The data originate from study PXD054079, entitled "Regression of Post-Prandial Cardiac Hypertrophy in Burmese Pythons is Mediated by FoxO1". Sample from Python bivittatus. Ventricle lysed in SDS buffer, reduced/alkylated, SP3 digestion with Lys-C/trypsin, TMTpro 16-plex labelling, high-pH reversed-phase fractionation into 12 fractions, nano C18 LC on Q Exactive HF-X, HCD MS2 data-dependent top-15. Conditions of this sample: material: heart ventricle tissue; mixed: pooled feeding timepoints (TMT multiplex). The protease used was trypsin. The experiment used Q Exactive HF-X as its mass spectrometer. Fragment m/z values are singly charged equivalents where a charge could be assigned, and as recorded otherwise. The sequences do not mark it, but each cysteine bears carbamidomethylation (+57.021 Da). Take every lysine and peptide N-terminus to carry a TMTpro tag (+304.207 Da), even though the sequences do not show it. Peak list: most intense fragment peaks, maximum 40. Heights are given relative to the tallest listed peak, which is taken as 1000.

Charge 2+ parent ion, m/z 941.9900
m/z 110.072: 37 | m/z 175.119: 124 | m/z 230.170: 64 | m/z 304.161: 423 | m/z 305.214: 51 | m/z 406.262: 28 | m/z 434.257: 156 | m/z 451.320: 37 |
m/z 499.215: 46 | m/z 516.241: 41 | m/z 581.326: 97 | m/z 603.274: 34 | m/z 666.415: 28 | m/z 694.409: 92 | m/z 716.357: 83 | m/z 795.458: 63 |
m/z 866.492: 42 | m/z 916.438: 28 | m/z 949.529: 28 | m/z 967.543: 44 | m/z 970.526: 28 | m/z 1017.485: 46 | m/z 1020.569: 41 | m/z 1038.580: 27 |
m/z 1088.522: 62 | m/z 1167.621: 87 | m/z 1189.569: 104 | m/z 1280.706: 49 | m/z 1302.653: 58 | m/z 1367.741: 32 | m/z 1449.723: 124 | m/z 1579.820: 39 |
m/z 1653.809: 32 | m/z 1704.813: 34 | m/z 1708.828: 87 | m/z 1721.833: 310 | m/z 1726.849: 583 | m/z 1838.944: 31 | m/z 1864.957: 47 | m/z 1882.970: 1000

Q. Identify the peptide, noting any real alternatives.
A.
1. EFLTATAELSPDER | 99%

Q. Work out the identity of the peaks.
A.
1882.970 precursor
304.161 y2
434.257 b1
175.119 y1
1449.723 y13
1189.569 y11
581.326 b2
694.409 b3
1167.621 b8
716.357 y6
795.458 b4
1088.522 y10
1302.653 y12
305.214 cleaved tag
1280.706 b9
499.215 y4-NH3
1017.485 y9
967.543 b6
866.492 b5
1020.569 b7-H2O
516.241 y4
1579.820 b12
603.274 y5
1367.741 b10
406.262 a1
916.438 y8
666.415 a3
949.529 b6-H2O
1038.580 b7

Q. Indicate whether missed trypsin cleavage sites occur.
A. Zero missed sites.

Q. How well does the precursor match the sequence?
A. Error in ppm: +0.5 (calculated m/z 941.9895).

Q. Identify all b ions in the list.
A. b1, b2, b3, b4, b5, b6, b7, b8, b9, b10 and b12.

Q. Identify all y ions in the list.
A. y1, y2, y4, y5, y6, y8, y9, y10, y11, y12 and y13.